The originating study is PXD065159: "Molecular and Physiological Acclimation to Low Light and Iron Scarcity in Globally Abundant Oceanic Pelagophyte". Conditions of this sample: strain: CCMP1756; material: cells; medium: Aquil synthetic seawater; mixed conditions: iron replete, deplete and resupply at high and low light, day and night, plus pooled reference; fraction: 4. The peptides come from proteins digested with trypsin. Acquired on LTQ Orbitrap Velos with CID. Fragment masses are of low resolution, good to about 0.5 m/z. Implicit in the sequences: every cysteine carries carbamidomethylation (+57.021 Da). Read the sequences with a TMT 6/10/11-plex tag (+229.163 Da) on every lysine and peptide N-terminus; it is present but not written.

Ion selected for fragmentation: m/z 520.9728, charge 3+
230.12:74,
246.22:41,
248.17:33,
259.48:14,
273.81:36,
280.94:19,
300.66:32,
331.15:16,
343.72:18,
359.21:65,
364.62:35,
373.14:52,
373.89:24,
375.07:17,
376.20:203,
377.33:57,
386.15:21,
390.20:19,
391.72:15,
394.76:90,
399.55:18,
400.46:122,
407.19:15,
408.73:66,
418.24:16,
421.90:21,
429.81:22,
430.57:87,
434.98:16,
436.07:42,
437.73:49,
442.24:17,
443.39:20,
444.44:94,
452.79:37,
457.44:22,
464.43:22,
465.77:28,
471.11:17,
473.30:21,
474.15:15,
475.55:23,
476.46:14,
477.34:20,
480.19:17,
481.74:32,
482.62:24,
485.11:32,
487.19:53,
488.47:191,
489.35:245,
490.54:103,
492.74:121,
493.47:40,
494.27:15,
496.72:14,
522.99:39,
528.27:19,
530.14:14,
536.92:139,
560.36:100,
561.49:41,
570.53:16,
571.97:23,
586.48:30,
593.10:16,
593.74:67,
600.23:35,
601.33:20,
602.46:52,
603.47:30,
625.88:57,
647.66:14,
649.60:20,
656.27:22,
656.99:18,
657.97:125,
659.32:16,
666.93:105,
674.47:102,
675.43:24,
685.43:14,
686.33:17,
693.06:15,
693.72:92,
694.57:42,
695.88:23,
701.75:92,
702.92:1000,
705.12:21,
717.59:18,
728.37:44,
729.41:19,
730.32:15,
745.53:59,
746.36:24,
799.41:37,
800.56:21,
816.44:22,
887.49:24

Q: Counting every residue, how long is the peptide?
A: It has 10 residues.

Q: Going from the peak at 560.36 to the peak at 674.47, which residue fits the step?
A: Peak-to-peak difference 114.11; matches asparagine (N), residue mass 114.04.

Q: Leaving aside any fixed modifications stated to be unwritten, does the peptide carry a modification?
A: Modifications to report: none.

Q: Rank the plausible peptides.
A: CRAQAANALK
Confidence in the match: 99%

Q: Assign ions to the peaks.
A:
  359.21 y1-NH3
  376.20 y1
  377.33 y1 iso1
  444.44 b6++
  489.35 y2
  490.54 y2 iso1
  492.74 b7-NH3++ or b7-H2O++
  536.92 b8++
  560.36 y3
  561.49 y3 iso1
  586.48 y9++
  674.47 y4
  675.43 y4 iso1
  887.49 b6